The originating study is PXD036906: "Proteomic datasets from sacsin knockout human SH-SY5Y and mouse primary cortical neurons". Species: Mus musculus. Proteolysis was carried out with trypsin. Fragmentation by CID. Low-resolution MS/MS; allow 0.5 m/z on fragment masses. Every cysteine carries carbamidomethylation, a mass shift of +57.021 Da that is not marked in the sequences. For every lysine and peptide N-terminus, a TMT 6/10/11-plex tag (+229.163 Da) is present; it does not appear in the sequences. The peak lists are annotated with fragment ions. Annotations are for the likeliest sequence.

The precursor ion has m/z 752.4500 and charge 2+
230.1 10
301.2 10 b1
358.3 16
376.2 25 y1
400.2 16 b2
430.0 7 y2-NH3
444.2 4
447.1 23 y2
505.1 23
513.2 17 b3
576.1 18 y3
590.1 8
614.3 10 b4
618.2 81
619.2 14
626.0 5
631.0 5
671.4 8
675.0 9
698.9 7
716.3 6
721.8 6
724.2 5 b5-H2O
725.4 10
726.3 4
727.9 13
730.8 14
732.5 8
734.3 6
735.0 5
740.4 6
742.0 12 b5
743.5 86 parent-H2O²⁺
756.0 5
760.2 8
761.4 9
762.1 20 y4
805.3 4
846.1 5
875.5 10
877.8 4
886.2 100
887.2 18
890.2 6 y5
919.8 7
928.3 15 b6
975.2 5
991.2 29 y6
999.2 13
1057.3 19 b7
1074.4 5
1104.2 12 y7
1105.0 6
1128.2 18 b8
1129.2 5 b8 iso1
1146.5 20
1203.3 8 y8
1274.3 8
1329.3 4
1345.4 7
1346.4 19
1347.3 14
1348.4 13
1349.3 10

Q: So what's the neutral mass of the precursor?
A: 1502.885 Da. Working: subtract the proton mass 1.00728 from the m/z, then multiply by 2.

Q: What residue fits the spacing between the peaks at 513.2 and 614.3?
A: The difference is 101.1, which corresponds to threonine (T), residue mass 101.0.

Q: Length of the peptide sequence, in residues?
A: Length: 9 residues.

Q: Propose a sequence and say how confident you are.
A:
1) AVITQWEAK [very high, 99%]

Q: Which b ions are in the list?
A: b1, b2, b3, b4, b5, b6, b7 and b8.

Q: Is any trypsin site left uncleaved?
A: The peptide contains none.

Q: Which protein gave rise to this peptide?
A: G kinase-anchoring protein 1 (Gkap1, Q9JMB0), residues 274 to 282.

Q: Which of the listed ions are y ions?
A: y1, y2, y3, y4, y5, y6, y7 and y8.